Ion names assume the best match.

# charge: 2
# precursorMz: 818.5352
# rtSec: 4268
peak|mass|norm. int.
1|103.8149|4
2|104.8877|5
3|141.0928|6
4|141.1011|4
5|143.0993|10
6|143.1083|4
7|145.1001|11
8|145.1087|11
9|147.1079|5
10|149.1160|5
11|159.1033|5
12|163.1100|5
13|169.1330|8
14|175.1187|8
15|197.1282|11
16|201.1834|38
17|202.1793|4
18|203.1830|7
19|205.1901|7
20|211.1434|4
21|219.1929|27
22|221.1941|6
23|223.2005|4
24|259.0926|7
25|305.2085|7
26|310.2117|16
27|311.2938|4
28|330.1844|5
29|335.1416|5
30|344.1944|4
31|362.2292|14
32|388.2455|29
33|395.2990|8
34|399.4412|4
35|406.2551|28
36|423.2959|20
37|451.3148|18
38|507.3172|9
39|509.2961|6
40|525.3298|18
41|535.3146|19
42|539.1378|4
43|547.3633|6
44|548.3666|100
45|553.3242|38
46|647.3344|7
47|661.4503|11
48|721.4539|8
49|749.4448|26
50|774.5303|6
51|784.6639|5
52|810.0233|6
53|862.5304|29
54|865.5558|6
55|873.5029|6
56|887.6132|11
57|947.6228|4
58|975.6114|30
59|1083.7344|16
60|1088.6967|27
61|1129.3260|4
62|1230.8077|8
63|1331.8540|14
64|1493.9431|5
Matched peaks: 451.31: y1; 548.37: y2; 661.45: y3; 774.53: y4; 887.61: y5; 1083.73: y7; 1230.81: y8; 406.26: b1; 553.32: b2; 749.44: b4; 862.53: b5; 975.61: b6; 1088.70: b7; 535.31: b2-H2O; 525.33: a2; 721.45: a4; 947.62: a6; 810.02: precursor-NH3++; 169.13: int PV-CO; 197.13: int PV; 211.14: int LP; 310.21: int PVI; 344.19: int FPV; 423.30: int PVIL; 305.21: whole tag
Top candidate: [iTRAQ8plex]-TFPVILLPK[iTRAQ8plex]
Match probability: 99%
Lower-ranked matches: none
Elemental formula: C66[13C]14H134N16[15N]2O17; Calculated monoisotopic mass: 1635.0585 Da; Bonds covered: 7 of 8; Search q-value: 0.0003; Measured neutral mass: 1635.056 Da

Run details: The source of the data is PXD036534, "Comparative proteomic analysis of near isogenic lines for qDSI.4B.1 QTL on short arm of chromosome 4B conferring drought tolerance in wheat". Taxon: Triticum aestivum. Near-isogenic wheat lines differing at the drought tolerance QTL qDSI.4B.1 on chromosome 4BS (tolerant versus susceptible isolines) were grown under well-watered or drought stress conditions, and flag leaves were sampled 7 days after anthesis. Leaf proteomes were compared by iTRAQ 8-plex labelling to find proteins behind the tolerance, with three biological replicates. Flag leaf protein extracted in SDS buffer, chloroform/methanol precipitated, trypsin digested, reduced/alkylated (TCEP/MMTS), iTRAQ 8-plex labelled and pooled; high-pH C18 fractionation into 12 fractions; nanoLC C18 on Q Exactive HF, data-dependent MS/MS. Sample details: strain: near-isogenic line pair qDSI.4B.1-8; material: flag leaf; time: 7 days after anthesis; fraction: 8. Enzymatic digestion was performed using trypsin. Which instrument? Q Exactive HF.